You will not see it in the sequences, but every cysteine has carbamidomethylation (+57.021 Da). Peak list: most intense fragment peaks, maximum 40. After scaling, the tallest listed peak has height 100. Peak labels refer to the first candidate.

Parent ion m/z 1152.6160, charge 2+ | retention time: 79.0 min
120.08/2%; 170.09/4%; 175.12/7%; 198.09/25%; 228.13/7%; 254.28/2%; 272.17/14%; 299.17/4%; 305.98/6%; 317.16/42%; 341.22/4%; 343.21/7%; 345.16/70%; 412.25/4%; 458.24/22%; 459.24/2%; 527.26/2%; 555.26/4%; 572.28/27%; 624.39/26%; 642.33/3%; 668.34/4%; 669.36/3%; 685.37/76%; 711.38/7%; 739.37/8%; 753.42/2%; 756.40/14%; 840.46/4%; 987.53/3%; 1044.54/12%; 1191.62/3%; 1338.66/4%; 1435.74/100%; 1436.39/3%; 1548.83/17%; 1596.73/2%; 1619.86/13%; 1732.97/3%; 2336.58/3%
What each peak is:
175.12  y1
272.17  y2
343.21  y3
624.39  y6
753.42  y7
840.46  y8
987.53  y9
1044.54  y10
1191.62  y11
1338.66  y12
1435.74  y13
1548.83  y14
1619.86  y15
198.09  b2
345.16  b3
458.24  b4
572.28  b5
685.37  b6
756.40  b7
555.26  b5-NH3
668.34  b6-NH3
739.37  b7-NH3
170.09  a2
317.16  a3
228.13  internal LN
299.17  internal NLA
341.22  internal LNL
120.08  imm(F)
Interpretation: [Delta:H(2)C(2)]-NGFLNLALPFFGFSEPLAAPR [very likely]
Precursor error: +3.1 ppm | Backbone bonds with an ion: 17 of 20 | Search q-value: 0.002 | Protein match: Ubiquitin-like modifier-activating enzyme 1 (UBA1, P22314) | Precursor neutral mass: 2303.217 Da

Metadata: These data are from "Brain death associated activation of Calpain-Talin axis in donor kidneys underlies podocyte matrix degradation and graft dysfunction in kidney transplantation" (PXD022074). This sample is of Homo sapiens origin. Conditions of this sample: run type: fraction series; material: kidney cortex biopsy, pooled; fraction: gel slice 07. Peptides were produced with trypsin as the protease. The instrument used was Q Exactive HF.